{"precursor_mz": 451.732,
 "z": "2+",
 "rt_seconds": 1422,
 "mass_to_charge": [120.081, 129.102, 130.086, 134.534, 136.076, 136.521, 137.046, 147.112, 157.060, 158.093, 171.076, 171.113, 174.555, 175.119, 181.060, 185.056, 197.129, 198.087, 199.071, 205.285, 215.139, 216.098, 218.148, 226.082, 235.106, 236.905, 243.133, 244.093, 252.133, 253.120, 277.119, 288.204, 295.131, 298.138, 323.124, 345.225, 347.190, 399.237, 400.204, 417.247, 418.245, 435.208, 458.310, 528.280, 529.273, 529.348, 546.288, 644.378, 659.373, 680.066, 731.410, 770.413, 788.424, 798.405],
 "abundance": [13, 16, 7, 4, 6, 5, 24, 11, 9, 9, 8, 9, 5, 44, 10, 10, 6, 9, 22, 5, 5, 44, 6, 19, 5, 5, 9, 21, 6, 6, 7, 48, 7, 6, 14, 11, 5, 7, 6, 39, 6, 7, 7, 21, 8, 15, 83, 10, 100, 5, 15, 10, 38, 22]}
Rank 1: NELEEIR [high, 99%]
Mods: none | Chemical formula: C37H63N11O15 | Theoretical neutral mass: 901.4505 Da | Cleavages seen: 6 of 6 | Neutral mass: 901.449 Da | Residues the ladder does not order: none
Fragment matches: 158.093 is y_1-NH3+ | 175.119 is y_1+ | 215.139 is int(EL-CO) | 216.098 is a_2+ | 226.082 is b_2-H2O+ | 243.133 is int(EL) | 244.093 is b_2+ | 288.204 is y_2+ | 399.237 is y_3-H2O+ | 417.247 is y_3+ | 528.280 is y_4-H2O+ | 546.288 is y_4+ | 659.373 is y_5+ | 770.413 is y_6-H2O+ | 788.424 is y_6+

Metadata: The protease used was trypsin. Instrument: Q Exactive HF (fragmentation by HCD).